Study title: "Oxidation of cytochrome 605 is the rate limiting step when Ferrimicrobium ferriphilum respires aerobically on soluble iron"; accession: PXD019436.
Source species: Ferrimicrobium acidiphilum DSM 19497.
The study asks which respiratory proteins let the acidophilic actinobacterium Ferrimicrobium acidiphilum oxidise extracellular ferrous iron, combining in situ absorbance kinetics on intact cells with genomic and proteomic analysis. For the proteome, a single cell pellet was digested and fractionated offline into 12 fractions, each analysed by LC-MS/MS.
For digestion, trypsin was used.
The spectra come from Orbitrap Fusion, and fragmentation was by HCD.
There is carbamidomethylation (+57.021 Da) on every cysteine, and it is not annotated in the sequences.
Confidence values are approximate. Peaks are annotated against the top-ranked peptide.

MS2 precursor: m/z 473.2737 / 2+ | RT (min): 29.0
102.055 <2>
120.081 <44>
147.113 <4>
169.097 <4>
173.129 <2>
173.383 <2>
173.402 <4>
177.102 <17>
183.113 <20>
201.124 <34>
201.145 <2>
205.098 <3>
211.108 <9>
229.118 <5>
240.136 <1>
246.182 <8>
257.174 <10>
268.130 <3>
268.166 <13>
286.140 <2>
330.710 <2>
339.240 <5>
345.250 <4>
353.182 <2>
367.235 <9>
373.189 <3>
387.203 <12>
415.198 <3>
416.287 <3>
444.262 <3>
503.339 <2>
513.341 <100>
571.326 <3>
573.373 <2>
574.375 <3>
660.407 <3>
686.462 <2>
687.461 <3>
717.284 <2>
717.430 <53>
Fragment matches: {"a1": 102.055, "imm(F)": 120.081, "y1": 147.113, "internal PA": 169.097, "internal GF-28": 177.102, "a2": 201.124, "internal GF": 205.098, "b2-18": 211.108, "b2": 229.118, "y2": 246.182, "y5^2+": 257.174, "b3-18": 268.130, "internal PAV": 268.166, "b3": 286.140, "y6^2+": 330.710, "y3": 345.250, "internal PAVV": 367.235, "internal GFPA": 373.189, "b4-18": 415.198, "y4": 416.287, "y5": 513.341, "y6": 660.407, "y7": 717.430}
Best candidate: EVGFPAVVK
Estimated confidence: confident, 99%
Modifications: none | Formula: C45H72N10O12 | Theoretical neutral mass: 944.5331 Da | Precursor error: -0.3 ppm | Matched intensity: 83% | Bond coverage: 7 of 8 | Source protein: Succinate--CoA ligase [ADP-forming] subunit beta (sucC, A0A0D8FTE7) | Residues: 37-45 | Neutral mass: 944.533 Da